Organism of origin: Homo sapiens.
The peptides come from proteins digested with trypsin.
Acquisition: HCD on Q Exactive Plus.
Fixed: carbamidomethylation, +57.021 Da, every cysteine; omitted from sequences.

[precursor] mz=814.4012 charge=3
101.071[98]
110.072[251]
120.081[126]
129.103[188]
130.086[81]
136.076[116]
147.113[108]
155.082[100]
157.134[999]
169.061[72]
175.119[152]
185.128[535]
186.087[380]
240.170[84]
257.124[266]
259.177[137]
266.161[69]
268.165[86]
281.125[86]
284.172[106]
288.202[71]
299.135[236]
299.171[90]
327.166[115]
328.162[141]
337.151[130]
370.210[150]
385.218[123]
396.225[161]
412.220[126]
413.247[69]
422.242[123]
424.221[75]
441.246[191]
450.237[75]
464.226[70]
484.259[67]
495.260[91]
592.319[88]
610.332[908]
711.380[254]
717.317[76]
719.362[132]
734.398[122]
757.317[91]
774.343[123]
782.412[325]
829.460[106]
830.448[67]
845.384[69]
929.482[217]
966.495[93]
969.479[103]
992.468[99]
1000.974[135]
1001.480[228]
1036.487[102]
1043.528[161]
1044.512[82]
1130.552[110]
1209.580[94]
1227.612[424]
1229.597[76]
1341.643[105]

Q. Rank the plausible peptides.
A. AIGQAPSNLTM[Oxidation]NPSNFATPQTHK, firm, 99%

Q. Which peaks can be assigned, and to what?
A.
101.071 immonium Q
110.072 immonium H
120.081 immonium F
129.103 y1-H2O
130.086 y1-NH3
147.113 y1
157.134 a2
185.128 b2
186.087 GQ internal
257.124 GQA internal
266.161 y2-H2O
281.125 PSN-H2O internal
284.172 y2
299.135 PSN internal
299.171 IGQ internal
327.166 TPQ internal
370.210 b4
385.218 y3
412.220 PSNL internal
413.247 a5
424.221 b5-NH3
441.246 b5
464.226 PQTH internal
495.260 y4-H2O
592.319 y5-H2O
610.332 y5
711.380 y6
782.412 y7
929.482 y8
992.468 y18-NH3^2
1000.974 y18^2
1001.480 y18^2 13C
1036.487 y19^2
1043.528 y9
1130.552 y10
1227.612 y11
1341.643 y12

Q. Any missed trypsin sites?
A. None present.